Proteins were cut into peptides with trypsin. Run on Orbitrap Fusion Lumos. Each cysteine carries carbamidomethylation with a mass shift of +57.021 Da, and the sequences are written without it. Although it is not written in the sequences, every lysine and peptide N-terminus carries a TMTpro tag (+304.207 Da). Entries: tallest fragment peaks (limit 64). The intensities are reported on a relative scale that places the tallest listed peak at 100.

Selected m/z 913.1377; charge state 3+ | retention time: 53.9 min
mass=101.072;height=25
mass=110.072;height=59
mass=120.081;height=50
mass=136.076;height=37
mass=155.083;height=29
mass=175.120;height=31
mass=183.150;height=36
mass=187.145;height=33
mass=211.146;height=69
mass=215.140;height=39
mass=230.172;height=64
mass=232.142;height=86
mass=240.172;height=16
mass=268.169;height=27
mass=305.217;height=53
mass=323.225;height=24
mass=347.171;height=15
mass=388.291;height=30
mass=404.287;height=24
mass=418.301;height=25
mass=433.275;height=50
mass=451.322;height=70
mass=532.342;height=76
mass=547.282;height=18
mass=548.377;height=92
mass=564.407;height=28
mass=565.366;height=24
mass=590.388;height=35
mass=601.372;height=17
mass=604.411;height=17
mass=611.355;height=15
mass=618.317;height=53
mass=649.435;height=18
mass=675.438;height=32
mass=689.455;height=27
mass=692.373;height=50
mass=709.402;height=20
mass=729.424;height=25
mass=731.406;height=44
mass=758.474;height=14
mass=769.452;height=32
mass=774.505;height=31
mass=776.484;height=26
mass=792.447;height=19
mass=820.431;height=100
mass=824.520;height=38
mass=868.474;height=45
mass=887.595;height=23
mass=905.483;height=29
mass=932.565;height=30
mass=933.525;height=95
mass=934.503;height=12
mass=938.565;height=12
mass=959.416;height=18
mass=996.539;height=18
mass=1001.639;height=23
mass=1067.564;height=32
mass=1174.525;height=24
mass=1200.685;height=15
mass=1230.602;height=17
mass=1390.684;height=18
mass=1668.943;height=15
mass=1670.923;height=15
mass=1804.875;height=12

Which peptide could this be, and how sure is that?
- QVCQLPGLFCYAQHIASIDGR: 99%

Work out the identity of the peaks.
101.072 [imm(Q)], 110.072 [imm(H)], 120.081 [imm(F)], 136.076 [imm(Y)], 155.083 [int(PG)], 175.120 [y1+], 183.150 [int(LP-CO)], 211.146 [int(LP)], 232.142 [y2+], 268.169 [int(LPG)], 305.217 [tag ion], 347.171 [y3+], 433.275 [b1+], 532.342 [b2+], 547.282 [y5+], 618.317 [y6+], 692.373 [b3+], 731.406 [y7+], 820.431 [b4+], 868.474 [y8+], 933.525 [b5+], 996.539 [y9+], 1067.564 [y10+], 1200.685 [b8+], 1230.602 [y11+], 1804.875 [y16+]

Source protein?
Mitochondrial carrier homolog 2 (Mtch2, Q791V5), residues 47 to 67.

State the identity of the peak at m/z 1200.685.
m/z 1200.685, ion b8+, the first 8 residues (QVCQLPGL), charge 1+.